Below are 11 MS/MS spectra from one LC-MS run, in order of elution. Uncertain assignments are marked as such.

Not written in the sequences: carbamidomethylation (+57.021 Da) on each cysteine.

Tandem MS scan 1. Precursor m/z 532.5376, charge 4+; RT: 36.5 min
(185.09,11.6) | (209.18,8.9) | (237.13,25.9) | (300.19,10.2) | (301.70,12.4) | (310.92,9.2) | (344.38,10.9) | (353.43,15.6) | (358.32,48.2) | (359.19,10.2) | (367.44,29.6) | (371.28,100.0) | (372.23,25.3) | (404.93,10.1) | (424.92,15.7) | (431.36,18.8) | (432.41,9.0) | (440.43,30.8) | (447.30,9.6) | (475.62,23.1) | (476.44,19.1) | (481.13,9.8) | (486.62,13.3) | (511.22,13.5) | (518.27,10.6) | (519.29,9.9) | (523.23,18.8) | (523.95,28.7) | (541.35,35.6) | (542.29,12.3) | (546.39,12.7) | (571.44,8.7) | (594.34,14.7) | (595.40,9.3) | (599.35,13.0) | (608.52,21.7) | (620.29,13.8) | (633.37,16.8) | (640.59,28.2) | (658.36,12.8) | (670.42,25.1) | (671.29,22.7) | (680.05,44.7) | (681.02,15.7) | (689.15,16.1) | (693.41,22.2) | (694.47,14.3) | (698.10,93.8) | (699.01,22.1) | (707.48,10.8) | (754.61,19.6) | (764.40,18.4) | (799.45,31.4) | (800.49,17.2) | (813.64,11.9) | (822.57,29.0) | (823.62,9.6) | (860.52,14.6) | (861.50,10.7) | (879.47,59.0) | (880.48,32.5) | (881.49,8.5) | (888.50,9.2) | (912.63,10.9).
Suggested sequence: HKVPGTIN(+0.98)TEHLEEGLPVR, 0.95
Theoretical neutral mass: 2126.1120 Da
Precursor mass error: +4.4 ppm
Backbone bonds with an ion: 10 of 18
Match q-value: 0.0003
Residues the ladder does not order: H1-T6, E10-H11, P17-R19
Ion assignments:
371.28 → y3
541.35 → y5
670.42 → y6
799.45 → y7
912.63 → y8
640.59 → y11^2
698.10 → y12^2
754.61 → y13^2
620.29 → b6
310.92 → b6^2
367.44 → b7^2
424.92 → b8^2
475.62 → b9^2
608.52 → b11^2
822.57 → b15^2
372.23 → y3+i
542.29 → y5+i
800.49 → y7+i

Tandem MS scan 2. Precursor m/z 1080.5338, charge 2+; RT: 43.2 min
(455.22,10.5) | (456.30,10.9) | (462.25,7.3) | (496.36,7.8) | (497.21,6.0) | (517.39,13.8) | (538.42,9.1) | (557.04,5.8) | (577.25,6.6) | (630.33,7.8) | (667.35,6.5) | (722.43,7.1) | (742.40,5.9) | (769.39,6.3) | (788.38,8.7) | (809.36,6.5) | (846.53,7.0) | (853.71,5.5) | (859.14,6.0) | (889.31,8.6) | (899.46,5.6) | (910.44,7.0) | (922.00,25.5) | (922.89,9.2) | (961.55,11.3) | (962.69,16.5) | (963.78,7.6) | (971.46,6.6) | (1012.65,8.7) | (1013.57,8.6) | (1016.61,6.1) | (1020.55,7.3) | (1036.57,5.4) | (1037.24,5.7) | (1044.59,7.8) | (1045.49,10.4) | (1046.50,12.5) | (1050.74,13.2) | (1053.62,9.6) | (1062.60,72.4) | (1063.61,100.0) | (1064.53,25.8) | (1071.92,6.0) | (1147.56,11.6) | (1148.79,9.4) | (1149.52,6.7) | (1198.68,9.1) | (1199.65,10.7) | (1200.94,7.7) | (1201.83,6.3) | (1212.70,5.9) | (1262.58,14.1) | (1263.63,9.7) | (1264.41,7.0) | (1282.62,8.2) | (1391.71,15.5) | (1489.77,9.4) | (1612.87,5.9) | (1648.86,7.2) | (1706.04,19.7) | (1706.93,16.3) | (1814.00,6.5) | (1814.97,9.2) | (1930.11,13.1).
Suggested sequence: FAVHGSGLQ(+0.98)DADTTEIAVDGR, 0.90
Theoretical neutral mass: 2159.0131 Da
Precursor mass error: +18.5 ppm
Backbone bonds with an ion: 11 of 20
Residues the ladder does not order: F1-A2, S6-L8, A11-D12, T13-E15, A17-V18, D19-R21
Ion assignments:
517.39 → y5
630.33 → y6
961.55 → y9
1147.56 → y11
1262.58 → y12
1391.71 → y13
1648.86 → y16
1706.04 → y17
853.71 → y17^2
922.00 → y18^2
971.46 → y19^2
455.22 → b4
769.39 → b8
1199.65 → b12
1814.00 → b18
742.40 → y7-NH3
962.69 → y19-H2O^2
1282.62 → b13-H2O
1263.63 → y12+i
1706.93 → y17+i

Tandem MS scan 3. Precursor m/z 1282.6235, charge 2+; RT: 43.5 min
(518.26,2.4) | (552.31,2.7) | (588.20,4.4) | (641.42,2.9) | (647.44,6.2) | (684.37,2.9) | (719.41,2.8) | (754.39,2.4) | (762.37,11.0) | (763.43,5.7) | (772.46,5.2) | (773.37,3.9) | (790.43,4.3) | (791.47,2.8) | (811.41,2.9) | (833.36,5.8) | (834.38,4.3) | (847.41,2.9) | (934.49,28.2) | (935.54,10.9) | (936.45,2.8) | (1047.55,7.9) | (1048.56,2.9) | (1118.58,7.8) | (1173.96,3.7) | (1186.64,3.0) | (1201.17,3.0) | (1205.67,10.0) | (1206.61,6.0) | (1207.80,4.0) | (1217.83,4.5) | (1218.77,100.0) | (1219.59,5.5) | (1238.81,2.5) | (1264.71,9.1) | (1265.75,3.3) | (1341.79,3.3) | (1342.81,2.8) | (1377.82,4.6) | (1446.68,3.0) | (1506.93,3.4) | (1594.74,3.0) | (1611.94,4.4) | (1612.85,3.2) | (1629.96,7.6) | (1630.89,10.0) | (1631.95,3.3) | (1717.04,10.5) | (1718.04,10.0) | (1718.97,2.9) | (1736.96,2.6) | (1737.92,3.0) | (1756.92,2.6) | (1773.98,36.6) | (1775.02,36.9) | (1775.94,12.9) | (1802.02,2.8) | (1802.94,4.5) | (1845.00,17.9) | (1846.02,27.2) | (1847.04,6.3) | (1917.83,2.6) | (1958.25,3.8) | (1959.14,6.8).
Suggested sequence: MSGTTQIAGPNQTASAITADENVSAK selected as M+1, 0.65 / MSGTTQIAGPN(+0.98)QTASAITADENVSAK, 0.20 / MSGTTQIAGPNQ(+0.98)TASAITADENVSAK, 0.15
Ion assignments (top candidate):
518.26 → y5
647.44 → y6
762.37 → y7
833.36 → y8
934.49 → y9
1047.55 → y10
1118.58 → y11
1205.67 → y12
1377.82 → y14
1717.04 → y17
1773.98 → y18
1845.00 → y19
719.41 → b7
790.43 → b8
847.41 → b9
1186.64 → b12
1629.96 → b17
1802.02 → b19
1756.92 → y18-NH3
588.20 → b6-H2O
772.46 → b8-H2O
1341.79 → b14-NH3
1611.94 → b17-H2O
763.43 → y7+i
791.47 → b8+i
935.54 → y9+i
1048.56 → y10+i
1206.61 → y12+i
1342.81 → b14-NH3+i
1718.04 → y17+i
1775.02 → y18+i

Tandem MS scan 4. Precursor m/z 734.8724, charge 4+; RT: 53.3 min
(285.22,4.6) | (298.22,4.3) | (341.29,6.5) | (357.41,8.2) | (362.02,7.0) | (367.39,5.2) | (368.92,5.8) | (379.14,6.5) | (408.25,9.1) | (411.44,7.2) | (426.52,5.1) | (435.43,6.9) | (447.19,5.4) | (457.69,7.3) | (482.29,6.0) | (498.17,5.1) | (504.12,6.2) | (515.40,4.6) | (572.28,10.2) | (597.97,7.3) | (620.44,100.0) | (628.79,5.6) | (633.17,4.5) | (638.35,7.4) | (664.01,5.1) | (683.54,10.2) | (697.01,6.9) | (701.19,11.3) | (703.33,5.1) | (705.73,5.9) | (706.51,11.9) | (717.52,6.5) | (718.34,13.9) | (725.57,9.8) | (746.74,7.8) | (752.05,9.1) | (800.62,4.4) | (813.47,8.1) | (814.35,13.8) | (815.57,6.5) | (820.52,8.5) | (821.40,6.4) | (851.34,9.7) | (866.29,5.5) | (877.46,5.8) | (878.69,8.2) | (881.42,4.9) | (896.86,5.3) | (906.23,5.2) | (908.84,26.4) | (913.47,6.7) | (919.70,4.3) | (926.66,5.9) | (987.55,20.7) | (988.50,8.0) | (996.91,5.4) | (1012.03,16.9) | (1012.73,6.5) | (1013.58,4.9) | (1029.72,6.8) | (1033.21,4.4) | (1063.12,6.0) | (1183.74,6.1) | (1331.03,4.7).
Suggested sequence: LVGVQWHPEVHHSESGQDVLEHFLR selected as M+1, 0.90
Theoretical neutral mass: 2934.4525 Da
Backbone bonds with an ion: 7 of 24
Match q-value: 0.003
Residues the ladder does not order: L1-V2, G3-W6, P8-D18, H22-R25
Ion assignments:
572.28 → y4
701.19 → y5
814.35 → y6
913.47 → y7
752.05 → y19^3
908.84 → y23^3
683.54 → b6
820.52 → b7
1012.03 → b18^2

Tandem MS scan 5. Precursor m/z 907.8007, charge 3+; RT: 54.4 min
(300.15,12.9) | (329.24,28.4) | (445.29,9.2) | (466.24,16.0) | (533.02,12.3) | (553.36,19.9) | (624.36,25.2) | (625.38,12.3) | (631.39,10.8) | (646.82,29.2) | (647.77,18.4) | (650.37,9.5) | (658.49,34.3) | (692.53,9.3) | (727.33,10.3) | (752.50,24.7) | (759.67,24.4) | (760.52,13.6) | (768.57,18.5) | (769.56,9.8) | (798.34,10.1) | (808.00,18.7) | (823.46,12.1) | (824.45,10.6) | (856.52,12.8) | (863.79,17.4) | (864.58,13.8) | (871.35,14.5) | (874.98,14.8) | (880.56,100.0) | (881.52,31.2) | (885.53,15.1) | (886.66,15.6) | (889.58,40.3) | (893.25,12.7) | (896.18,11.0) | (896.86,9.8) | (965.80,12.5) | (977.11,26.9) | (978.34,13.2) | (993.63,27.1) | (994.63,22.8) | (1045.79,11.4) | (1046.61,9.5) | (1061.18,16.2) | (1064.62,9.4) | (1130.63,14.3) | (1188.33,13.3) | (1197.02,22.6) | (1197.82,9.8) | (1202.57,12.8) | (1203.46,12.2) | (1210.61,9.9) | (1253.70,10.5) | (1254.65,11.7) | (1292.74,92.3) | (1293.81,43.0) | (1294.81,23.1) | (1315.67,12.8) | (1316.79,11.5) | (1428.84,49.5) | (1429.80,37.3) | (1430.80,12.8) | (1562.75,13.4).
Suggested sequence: LIGSFLHGSM(+15.99)ANALPMALGAQASHPGR selected as M+1, 0.98
Theoretical neutral mass: 2719.3687 Da
Backbone bonds with an ion: 14 of 26
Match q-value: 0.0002
Residues the ladder does not order: L1-L6, G8-A11, N12-A13, P15-M16, P25-R27
Ion assignments:
329.24 → y3
466.24 → y4
553.36 → y5
624.36 → y6
752.50 → y7
823.46 → y8
880.56 → y9
993.63 → y10
1064.62 → y11
533.02 → y11^2
1292.74 → y13
646.82 → y13^2
977.11 → y20^2
1045.79 → y21^2
631.39 → b6
768.57 → b7
1130.63 → b11
1315.67 → b13
658.49 → b13^2
1428.84 → b14
1197.02 → b24^2
896.18 → y18-H2O^2
625.38 → y6+i
769.56 → b7+i
881.52 → y9+i
1293.81 → y13+i
1316.79 → b13+i
1429.80 → b14+i

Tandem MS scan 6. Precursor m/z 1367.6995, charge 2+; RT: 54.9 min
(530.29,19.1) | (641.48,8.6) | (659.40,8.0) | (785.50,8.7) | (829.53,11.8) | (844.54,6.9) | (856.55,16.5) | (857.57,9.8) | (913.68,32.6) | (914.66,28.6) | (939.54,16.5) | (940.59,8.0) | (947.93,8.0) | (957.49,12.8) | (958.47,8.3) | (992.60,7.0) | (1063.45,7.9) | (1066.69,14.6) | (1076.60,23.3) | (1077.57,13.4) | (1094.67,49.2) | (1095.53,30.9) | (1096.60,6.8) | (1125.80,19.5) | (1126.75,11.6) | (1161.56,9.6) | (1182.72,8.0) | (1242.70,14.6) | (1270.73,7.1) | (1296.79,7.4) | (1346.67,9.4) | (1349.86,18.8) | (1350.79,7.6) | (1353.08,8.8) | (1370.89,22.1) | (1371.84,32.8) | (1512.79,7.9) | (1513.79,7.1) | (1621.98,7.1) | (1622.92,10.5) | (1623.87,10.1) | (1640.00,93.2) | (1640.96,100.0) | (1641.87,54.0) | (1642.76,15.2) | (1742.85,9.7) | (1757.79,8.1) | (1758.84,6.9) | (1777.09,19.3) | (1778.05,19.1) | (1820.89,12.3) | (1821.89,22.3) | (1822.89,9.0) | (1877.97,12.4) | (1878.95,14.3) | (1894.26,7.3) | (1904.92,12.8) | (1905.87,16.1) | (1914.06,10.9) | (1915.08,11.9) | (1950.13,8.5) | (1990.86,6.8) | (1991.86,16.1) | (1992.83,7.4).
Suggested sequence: HIIEEYATHPGDTGSPDVQIALLTR selected as M+1, 0.55 / HIIEEYATHPGDTGSPDVQ(+0.98)IALLTR, 0.30
Ion assignments (top candidate):
913.68 → y8
1125.80 → y10
1370.89 → y13
1640.00 → y16
1777.09 → y17
1877.97 → y18
785.50 → b6
856.55 → b7
957.49 → b8
1094.67 → b9
1820.89 → b17
1621.98 → y16-H2O
1622.92 → y16-NH3
939.54 → b8-H2O
1076.60 → b9-H2O
844.54 → b16-H2O^2
1066.69 → a9
857.57 → b7+i
940.59 → b8-H2O+i
958.47 → b8+i
1077.57 → b9-H2O+i
1095.53 → b9+i
1126.75 → y10+i
1623.87 → y16-NH3+i
1640.96 → y16+i
1778.05 → y17+i
1878.95 → y18+i

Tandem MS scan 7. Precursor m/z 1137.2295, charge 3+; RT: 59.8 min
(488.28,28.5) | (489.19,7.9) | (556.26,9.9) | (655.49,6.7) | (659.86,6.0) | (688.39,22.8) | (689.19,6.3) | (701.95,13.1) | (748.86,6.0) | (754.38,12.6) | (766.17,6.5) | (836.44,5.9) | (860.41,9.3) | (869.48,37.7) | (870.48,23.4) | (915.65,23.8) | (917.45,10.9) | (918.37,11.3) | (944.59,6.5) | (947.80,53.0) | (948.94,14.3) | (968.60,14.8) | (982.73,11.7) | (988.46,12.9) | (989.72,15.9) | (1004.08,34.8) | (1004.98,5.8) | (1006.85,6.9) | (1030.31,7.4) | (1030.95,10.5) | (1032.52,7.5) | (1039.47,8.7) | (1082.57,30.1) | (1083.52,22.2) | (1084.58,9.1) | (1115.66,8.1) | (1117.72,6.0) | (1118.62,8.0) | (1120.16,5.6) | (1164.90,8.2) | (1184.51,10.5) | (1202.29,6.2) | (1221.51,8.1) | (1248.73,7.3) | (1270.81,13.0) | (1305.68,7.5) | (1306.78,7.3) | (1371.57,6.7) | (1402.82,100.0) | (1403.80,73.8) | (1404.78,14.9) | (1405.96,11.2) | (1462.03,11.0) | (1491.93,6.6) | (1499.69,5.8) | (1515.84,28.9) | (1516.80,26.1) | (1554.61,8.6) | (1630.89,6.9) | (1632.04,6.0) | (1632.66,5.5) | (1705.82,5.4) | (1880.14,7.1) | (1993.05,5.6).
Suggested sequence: FRHDVVDVNPHTLM(+15.99)TDIPGIFAGGDTVPSER selected as M+1, 0.85 / FRHDVVDVN(+0.98)PHTLM(+15.99)TDIPGIFAGGDTVPSER, 0.10
Theoretical neutral mass: 3407.6568 Da
Backbone bonds with an ion: 18 of 30
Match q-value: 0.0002
Residues the ladder does not order: F1-D4, H11-L13, M14-T15, I20-F21, G24-D25, T26-V27, P28-R31
Ion assignments (top candidate):
488.28 → y4
688.39 → y6
860.41 → y8
917.45 → y9
988.46 → y10
1248.73 → y12
1305.68 → y13
1402.82 → y14
1515.84 → y15
1630.89 → y16
1115.66 → y21^2
1221.51 → y23^2
1270.81 → y24^2
556.26 → b4
655.49 → b5
754.38 → b6
869.48 → b7
968.60 → b8
1082.57 → b9
766.17 → b13^2
947.80 → b16^2
1004.08 → b17^2
1118.62 → y11-NH3
1202.29 → b21-H2O^2
701.95 → y14^2 or b18^3
489.19 → y4+i
689.19 → y6+i
870.48 → b7+i
1083.52 → b9+i
1306.78 → y13+i
1403.80 → y14+i
1516.80 → y15+i
1632.04 → y16+i

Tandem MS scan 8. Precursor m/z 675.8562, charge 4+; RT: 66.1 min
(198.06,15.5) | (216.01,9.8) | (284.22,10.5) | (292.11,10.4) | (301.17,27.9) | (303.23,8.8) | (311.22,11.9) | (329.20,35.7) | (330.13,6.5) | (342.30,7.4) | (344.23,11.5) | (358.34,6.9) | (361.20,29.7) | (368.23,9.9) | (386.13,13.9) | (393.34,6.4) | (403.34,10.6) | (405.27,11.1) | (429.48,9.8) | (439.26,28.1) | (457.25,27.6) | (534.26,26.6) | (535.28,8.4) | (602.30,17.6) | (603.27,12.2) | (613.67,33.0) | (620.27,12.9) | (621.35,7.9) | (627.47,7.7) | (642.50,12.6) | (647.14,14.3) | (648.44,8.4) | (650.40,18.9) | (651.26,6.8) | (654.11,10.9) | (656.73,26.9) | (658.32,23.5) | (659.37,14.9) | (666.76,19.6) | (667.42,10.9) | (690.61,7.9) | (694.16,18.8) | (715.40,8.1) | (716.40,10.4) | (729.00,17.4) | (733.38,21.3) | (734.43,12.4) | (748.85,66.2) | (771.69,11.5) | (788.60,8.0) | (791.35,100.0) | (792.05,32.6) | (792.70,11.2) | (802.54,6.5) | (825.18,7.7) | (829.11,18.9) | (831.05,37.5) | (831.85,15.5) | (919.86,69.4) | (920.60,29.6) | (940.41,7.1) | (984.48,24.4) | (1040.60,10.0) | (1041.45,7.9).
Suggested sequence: GSALGAYLEPVWSSLAVHRPAEFNK selected as M+1, 0.50 / GSALGAYLEPVWSSLAVHRPAEFN(+0.98)K, 0.40
Ion assignments (top candidate):
613.67 → y16^3
984.48 → y17^2
748.85 → y19^3
791.35 → y21^3
829.11 → y22^3
216.01 → b3
329.20 → b4
386.13 → b5
457.25 → b6
620.27 → b7
733.38 → b8
198.06 → b3-H2O
311.22 → b4-H2O
368.23 → b5-H2O
439.26 → b6-H2O
602.30 → b7-H2O
715.40 → b8-H2O
919.86 → y16^2 or b18^2
1040.60 → y18^2 or b11-H2O
734.43 → b8+i

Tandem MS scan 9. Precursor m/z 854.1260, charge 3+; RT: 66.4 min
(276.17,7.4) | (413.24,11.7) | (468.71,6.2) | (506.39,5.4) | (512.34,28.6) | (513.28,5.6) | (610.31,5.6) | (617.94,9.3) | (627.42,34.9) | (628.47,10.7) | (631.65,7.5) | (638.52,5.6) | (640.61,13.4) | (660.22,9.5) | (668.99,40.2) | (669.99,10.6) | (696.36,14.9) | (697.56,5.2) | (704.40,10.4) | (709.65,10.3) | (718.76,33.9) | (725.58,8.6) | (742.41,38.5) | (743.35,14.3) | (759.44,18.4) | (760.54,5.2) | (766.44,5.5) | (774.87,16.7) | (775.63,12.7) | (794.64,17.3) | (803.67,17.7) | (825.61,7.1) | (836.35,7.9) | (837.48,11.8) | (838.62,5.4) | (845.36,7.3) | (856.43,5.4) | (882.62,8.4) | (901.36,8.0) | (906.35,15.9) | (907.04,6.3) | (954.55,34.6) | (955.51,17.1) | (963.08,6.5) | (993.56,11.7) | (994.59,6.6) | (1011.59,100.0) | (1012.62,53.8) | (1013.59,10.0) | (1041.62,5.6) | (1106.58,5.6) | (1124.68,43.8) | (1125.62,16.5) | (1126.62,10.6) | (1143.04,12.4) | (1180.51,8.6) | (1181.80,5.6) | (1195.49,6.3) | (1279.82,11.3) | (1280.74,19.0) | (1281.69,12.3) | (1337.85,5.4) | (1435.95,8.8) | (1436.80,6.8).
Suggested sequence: TGDESIRPNPLVGVLGVIDDVHTR selected as M+1, 0.98
Theoretical neutral mass: 2558.3453 Da
Backbone bonds with an ion: 13 of 23
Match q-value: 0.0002
Residues the ladder does not order: T1-R7, N9-L11, V17-I18, T23-R24
Ion assignments:
276.17 → y2
413.24 → y3
512.34 → y4
627.42 → y5
742.41 → y6
954.55 → y8
1011.59 → y9
506.39 → y9^2
1124.68 → y10
1280.74 → y12
759.44 → b7
856.43 → b8
1180.51 → b11
1279.82 → b12
640.61 → b12^2
668.99 → b13^2
1435.95 → b14
718.76 → b14^2
774.87 → b15^2
803.67 → b16^2
610.31 → y5-NH3
837.48 → y7-H2O
993.56 → y9-H2O
1106.58 → y10-H2O
709.65 → b14-H2O^2
794.64 → b16-H2O^2
513.28 → y4+i
628.47 → y5+i
743.35 → y6+i
760.54 → b7+i
838.62 → y7-H2O+i
955.51 → y8+i
1012.62 → y9+i
1125.62 → y10+i
1281.69 → y12+i
1436.80 → b14+i

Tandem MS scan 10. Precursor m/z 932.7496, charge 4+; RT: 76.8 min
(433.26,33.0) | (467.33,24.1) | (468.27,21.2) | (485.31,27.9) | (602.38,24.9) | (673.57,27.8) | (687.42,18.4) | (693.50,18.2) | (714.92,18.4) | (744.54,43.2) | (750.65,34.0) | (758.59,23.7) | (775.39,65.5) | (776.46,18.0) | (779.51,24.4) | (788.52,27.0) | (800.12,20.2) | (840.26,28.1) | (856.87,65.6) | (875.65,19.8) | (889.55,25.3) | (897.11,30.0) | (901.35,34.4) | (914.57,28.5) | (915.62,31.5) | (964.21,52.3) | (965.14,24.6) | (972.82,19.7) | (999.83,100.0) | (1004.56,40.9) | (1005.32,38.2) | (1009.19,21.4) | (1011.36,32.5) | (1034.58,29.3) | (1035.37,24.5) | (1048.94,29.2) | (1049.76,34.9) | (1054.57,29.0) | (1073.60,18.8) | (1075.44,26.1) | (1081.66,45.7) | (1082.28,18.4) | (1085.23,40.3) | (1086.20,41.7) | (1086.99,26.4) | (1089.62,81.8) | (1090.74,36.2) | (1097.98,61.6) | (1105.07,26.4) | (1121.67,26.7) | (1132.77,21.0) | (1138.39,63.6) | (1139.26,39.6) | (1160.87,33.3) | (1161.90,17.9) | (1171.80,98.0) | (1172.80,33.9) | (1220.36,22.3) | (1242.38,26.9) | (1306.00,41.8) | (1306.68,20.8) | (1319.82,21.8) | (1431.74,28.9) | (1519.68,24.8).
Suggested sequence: SQVGIVIVSHSHELATAAVDLVAQMVSEETRPPVR selected as M+2, 0.45 / SQVGIVIVSHSHELATAAVDLVAQ(+0.98)MVSEETRPPVR selected as M+1, 0.40
Ion assignments (top candidate):
714.92 → y12^2
750.65 → y13^2
800.12 → y14^2
1034.58 → y19^2
1085.23 → y20^2
1138.39 → y32^3
485.31 → b5
687.42 → b13^2
901.35 → b18^2
467.33 → b5-H2O
1089.62 → b11-H2O
1105.07 → b22-H2O^2
1319.82 → b26-H2O^2
779.51 → b8-NH3 or b15^2
1090.74 → b11-H2O+i

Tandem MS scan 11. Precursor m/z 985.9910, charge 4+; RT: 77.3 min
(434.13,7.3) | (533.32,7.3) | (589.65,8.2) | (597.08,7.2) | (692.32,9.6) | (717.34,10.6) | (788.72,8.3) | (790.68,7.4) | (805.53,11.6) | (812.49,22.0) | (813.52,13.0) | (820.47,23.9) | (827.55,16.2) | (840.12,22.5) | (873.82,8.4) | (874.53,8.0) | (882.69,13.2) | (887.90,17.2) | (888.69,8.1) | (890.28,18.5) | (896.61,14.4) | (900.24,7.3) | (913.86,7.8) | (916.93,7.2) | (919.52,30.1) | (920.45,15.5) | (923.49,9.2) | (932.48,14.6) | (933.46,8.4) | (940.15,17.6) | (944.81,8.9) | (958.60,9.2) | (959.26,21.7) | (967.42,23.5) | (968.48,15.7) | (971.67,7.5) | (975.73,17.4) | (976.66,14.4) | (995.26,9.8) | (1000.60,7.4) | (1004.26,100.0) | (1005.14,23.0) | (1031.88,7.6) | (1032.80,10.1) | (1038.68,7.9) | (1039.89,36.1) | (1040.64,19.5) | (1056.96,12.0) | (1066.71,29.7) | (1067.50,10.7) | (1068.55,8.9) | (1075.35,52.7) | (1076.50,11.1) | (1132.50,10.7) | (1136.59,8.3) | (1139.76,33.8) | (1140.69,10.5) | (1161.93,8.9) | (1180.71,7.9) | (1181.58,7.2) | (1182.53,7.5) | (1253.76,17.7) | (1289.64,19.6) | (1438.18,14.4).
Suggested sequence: VKETAFSGVFPTVADLEAAGATVFVHDPMFTDEELAK selected as M+1, 0.90
Theoretical neutral mass: 3938.9288 Da
Backbone bonds with an ion: 15 of 36
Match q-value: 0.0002
Residues the ladder does not order: V1-T4, A5-G8, P11-A14, D15-L16, T22-V23, F24-H26, P28-F30, T31-K37
Ion assignments:
805.53 → y7
1180.71 → y10
840.12 → y14^2
940.15 → y16^2
975.73 → y17^2
1004.26 → y18^2
1039.89 → y19^2
1075.35 → y20^2
1139.76 → y21^2
1253.76 → y23^2
1438.18 → y27^2
1161.93 → y33^3
820.47 → b8
919.52 → b9
896.61 → b17^2
967.42 → b19^2
1031.88 → b21^2
882.69 → b26^3
958.60 → b19-H2O^2
1038.68 → a10
920.45 → b9+i
1181.58 → y10+i

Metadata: Taxonomy: Cutibacterium granulosum DSM 20700. Enzyme used for proteolysis: trypsin. Precursors were fragmented using CID; instrument: Orbitrap Fusion Lumos. Low-resolution MS/MS; allow 0.5 m/z on fragment masses.